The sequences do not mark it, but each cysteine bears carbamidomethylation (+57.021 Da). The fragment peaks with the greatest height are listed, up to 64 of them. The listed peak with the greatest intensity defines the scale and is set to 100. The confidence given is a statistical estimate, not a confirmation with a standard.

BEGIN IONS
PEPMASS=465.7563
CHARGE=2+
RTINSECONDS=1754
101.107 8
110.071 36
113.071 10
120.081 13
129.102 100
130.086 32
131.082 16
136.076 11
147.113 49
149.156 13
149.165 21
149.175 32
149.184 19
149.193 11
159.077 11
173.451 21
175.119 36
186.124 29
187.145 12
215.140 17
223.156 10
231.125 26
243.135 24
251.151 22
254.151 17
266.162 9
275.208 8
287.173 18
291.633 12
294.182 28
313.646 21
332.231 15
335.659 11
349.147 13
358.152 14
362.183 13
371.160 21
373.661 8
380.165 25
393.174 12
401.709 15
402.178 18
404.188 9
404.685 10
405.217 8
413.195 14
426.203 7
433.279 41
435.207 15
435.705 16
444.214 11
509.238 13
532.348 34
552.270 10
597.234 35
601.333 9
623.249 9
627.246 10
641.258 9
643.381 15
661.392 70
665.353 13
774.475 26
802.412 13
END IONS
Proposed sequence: KHLEEFK
Confidence in the match: 0.98
Modifications: none; Molecular formula: C43H67N11O12; Calculated mass: 929.4971 Da; Bond coverage: 5 of 6; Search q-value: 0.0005; Protein: Ribosome-binding ATPase YchF (ychF, D5RB30); Protein's organism: Fusobacterium nucleatum; Stretches of unproven order: none
Assigned peaks: 129.102 -> y(1)-18, 147.113 -> y(1), 110.071 -> imm. H, 130.086 -> y(1)-17, 294.182 -> y(2), 401.709 -> y(6)^2, 802.412 -> y(6), 665.353 -> y(5), 120.081 -> imm. F, 552.270 -> y(4), 266.162 -> b(2), 405.217 -> y(3)-18, 101.107 -> a(1)

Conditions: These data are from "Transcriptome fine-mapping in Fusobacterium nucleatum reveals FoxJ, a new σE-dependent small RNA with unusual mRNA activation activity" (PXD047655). Species sampled: Fusobacterium nucleatum subsp. nucleatum ATCC 23726. Conditions of this sample: strain: ATCC 23726; material: cells; genome: NZ_CP028109.1. Protease: trypsin. Which instrument and fragmentation? Orbitrap Fusion and HCD.